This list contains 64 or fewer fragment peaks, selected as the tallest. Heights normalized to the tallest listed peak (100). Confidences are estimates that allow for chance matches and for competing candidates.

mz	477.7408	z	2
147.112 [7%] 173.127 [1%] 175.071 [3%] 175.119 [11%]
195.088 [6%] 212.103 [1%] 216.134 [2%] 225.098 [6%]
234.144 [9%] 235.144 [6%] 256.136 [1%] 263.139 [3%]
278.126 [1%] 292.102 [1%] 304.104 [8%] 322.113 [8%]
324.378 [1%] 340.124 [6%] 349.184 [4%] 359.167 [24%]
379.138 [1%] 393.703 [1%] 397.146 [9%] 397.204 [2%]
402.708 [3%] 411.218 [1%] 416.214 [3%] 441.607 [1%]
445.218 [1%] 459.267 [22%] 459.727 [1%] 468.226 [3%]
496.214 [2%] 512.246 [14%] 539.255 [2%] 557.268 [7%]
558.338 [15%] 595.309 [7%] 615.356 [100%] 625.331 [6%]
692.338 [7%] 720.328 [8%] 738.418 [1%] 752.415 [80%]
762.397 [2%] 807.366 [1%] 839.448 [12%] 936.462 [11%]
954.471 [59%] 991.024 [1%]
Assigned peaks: 175.119 -> y1; 459.267 -> y4; 558.338 -> y5; 615.356 -> y6; 752.415 -> y7; 839.448 -> y8; 340.124 -> b3; 397.146 -> b4; 496.214 -> b5; 411.218 -> y8-H2O 2+; 322.113 -> b3-H2O; 379.138 -> b4-H2O; 175.071 -> a2; 954.471 -> parent; 195.088 -> internal-HG; 225.098 -> internal-SH
ID: DSHGVGQVR
Confidence: almost certain
Mods: none
Elemental formula: C38H63N15O14
Calculated monoisotopic mass: 953.4679 Da
Error: -0.9 ppm
Bonds covered: 6 of 8
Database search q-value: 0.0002
From protein: Small ribosomal subunit protein uS15 (rps-13, P51404)
Protein's organism: Caenorhabditis elegans
Precursor neutral mass: 953.467 Da
Order not fixed by the main ion series: G6-V8

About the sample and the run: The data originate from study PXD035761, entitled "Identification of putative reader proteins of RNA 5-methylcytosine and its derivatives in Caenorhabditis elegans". The biological material was derived from Caenorhabditis elegans. Proteolysis was carried out with trypsin. Measured on Q Exactive. Fragment peaks have been charge-reduced to 1+ wherever their charge could be determined.